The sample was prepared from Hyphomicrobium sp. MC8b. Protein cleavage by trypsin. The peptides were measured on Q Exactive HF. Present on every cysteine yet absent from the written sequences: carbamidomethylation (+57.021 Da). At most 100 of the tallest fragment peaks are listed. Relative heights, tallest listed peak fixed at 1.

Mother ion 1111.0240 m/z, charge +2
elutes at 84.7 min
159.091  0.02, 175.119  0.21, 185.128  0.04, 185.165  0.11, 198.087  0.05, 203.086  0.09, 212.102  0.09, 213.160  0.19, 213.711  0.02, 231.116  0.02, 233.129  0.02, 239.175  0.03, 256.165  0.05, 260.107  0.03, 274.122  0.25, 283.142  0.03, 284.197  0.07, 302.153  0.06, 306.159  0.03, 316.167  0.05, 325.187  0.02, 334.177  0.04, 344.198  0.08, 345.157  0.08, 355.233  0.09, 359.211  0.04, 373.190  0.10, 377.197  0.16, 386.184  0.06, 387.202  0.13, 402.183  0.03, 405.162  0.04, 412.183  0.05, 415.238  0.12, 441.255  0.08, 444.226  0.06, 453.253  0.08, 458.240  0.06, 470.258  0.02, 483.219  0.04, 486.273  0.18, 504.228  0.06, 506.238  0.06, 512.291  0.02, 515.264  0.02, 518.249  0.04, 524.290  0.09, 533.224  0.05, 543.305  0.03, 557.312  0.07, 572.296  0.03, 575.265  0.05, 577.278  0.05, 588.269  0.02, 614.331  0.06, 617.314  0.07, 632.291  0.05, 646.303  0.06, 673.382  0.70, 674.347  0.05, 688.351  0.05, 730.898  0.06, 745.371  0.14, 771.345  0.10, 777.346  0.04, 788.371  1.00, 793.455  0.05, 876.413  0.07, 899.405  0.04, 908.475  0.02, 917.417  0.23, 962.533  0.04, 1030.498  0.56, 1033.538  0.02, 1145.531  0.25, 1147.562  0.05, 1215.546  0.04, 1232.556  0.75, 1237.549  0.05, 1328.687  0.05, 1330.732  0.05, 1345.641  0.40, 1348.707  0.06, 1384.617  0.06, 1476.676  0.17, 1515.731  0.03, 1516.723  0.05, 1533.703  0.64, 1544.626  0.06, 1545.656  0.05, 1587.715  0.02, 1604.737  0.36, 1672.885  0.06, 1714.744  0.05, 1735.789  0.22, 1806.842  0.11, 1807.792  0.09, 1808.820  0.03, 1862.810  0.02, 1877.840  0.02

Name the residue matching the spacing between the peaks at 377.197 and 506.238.
That is a gap of 129.041, so it matches glutamate (E) (residue mass 129.043).

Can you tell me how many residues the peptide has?
Number of residues: 21.

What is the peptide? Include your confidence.
LVMAAMAGM[Oxidation]IADLEPNAEAMR
Assignment confidence: 99%

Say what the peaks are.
[(175.12, "y1"), (306.16, "y2"), (377.20, "y3"), (506.24, "y4"), (577.28, "y5"), (788.37, "y7"), (917.42, "y8"), (1030.50, "y9"), (1145.53, "y10"), (1476.68, "y13"), (1533.70, "y14"), (1604.74, "y15"), (1735.79, "y16"), (1806.84, "y17"), (1877.84, "y18"), (213.16, "b2"), (344.20, "b3"), (415.24, "b4"), (486.27, "b5"), (617.31, "b6"), (688.35, "b7"), (745.37, "b8"), (771.35, "y7-NH3"), (899.41, "y8-H2O"), (1587.72, "y15-NH3"), (185.17, "a2"), (185.13, "int. IA"), (203.09, "int. MA"), (212.10, "int. PN"), (231.12, "int. VM"), (260.11, "int. MAG"), (274.12, "int. MAA"), (283.14, "int. PNA"), (302.15, "int. VMA"), (345.16, "int. AAMA"), (373.19, "int. VMAA"), (405.16, "int. MAAM"), (412.18, "int. EPNA"), (483.22, "int. PNAEA")]

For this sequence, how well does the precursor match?
By calculation the m/z is 1111.0278, which means an error of -3.4 ppm.

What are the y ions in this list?
y1, y2, y3, y4, y5, y7, y8, y9, y10, y13, y14, y15, y16, y17 and y18.

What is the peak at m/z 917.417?
The peak at m/z 917.417 is assigned to y8, which represents the last 8 residues (EPNAEAMR), charge 1+.

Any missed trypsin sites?
None.